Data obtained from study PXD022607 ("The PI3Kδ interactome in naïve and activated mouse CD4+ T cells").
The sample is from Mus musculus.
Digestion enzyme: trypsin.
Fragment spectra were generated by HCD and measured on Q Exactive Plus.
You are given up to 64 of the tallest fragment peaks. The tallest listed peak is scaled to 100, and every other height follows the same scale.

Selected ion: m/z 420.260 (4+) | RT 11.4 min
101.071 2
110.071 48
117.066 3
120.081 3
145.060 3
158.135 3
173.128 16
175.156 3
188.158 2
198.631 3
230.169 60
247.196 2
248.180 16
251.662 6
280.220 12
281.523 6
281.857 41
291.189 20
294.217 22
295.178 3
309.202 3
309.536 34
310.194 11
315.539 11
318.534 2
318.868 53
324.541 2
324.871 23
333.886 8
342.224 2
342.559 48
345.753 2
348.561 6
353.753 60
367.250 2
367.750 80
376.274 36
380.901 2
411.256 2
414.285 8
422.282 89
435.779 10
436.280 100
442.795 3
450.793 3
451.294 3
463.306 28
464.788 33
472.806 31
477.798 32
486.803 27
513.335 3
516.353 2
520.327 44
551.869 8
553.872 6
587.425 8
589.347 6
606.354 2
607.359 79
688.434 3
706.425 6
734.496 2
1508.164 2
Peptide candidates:
  (tmt)-K(tmt)FHTVSGSK(tmt) | high, 99%
Elemental formula: C68[13C]12H131N16[15N]3O19
Matched intensity: 53%
Bond coverage: 8 of 8
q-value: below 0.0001
Stretches of unproven order: none
Annotation: 436.280 is b3(2+), 367.750 is b2(2+), 607.359 is y4, 230.169 is tag ion, 110.071 is H immonium, 520.327 is y3, 376.274 is y1, 477.798 is b4-H2O(2+), 463.306 is y2, 486.803 is b4(2+), 324.871 is b4(3+), 294.217 is b1(2+), 291.189 is b3(3+), 587.425 is b1, 589.347 is y4-H2O, 706.425 is y5, 251.662 is y3-H2O(2+), 120.081 is F immonium, 145.060 is int. SG, 295.178 is y4-H2O(2+), 117.066 is int. SG-CO, 734.496 is b2